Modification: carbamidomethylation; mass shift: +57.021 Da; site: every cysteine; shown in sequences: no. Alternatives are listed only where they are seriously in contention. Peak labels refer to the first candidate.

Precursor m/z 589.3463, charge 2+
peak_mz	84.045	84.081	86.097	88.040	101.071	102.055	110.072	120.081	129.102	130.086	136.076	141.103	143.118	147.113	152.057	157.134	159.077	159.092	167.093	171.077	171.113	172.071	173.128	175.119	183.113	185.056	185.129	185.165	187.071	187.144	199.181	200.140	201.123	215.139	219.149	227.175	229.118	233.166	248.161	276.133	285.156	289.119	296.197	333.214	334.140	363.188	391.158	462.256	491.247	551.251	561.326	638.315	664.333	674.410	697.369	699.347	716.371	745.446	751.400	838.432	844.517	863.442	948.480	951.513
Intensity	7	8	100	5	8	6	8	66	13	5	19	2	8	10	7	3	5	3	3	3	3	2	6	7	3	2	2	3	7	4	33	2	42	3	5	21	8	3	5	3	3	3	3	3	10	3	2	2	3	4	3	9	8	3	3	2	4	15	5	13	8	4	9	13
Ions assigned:
147.113,y1 +K
248.161,y2 +T
363.188,y3 +D
491.247,y4 +Q
638.315,y5 +F
751.400,y6 +I
838.432,y7 +S
951.513,y8 +L
227.175,b2 +LL
129.102,y1-H2O
130.086,y1-NH3
199.181,a2
173.128,LS-CO internal
183.113,LS-H2O internal
201.123,LS internal
276.133,FQ internal
84.045,Q-NH3 immonium
84.081,K-NH3 immonium
86.097,L/I immonium
88.040,D immonium
101.071,Q immonium
120.081,F immonium
Peptide: LLLSIFQDTK 0.99
Formula: C55H92N12O16; Precursor error: +2.2 ppm; Explained intensity: 65%; Cleavages seen: 8 of 9; Protein match: ERO1-like protein beta (Ero1b, Q8R2E9); Taxon: Mus musculus; Precursor neutral mass: 1176.678 Da

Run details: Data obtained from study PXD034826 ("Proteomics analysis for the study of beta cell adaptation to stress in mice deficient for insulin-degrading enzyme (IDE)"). Sample species: Mus musculus. The study asks how deficiency of insulin-degrading enzyme (IDE) affects protein homeostasis and the unfolded protein response in pancreatic beta cells. Islets from three IDE knockout and three wild-type non-obese diabetic (NOD) mice were compared by label-free proteomics, each sample injected three times. Sample details: strain: NOD; material: pancreatic islets. Cleavage enzyme: trypsin. Acquisition was done on timsTOF. Processing: isotope clusters collapsed and converted to charge 1; other peaks left as measured.